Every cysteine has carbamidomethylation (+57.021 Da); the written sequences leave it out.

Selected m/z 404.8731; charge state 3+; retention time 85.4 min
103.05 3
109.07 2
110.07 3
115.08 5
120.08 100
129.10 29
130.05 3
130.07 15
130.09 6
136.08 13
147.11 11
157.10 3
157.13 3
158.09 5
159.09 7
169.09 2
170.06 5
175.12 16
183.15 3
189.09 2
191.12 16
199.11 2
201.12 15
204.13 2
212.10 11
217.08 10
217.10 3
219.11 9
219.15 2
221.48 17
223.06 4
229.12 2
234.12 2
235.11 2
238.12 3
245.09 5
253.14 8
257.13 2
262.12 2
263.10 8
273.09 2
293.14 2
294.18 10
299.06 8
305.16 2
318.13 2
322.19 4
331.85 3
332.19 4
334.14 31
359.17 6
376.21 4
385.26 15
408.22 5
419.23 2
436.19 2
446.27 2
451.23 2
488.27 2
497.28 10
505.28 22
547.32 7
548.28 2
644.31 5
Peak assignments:
120.08 imm(F)
334.14 b3
129.10 y1-H2O
505.28 y4
191.12 a2
201.12 internal DL-CO
212.10 internal NP
147.11 y1
294.18 y2
219.11 b2
263.10 internal FD
253.14 y4++
130.09 y1-NH3
359.17 internal FNP
408.22 y3
234.12 internal FN-CO
262.12 internal FN
235.11 internal FD-CO
229.12 internal DL
Candidates, best first:
* AFDLFNPNFK - 0.99
PTMs: none; Precursor mass error: -0.0 ppm; Intensity explained: 58%; Observed mass: 1211.597 Da

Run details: Organism(s): Homo sapiens. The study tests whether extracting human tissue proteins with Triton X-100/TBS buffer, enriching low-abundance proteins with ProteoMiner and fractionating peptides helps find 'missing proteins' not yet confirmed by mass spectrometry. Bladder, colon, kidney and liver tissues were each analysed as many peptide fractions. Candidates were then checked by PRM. Sample conditions: material: bladder tissue; method: LC-MS/MS, Q Exactive HF. Protease: trypsin. The fragmentation method was HCD.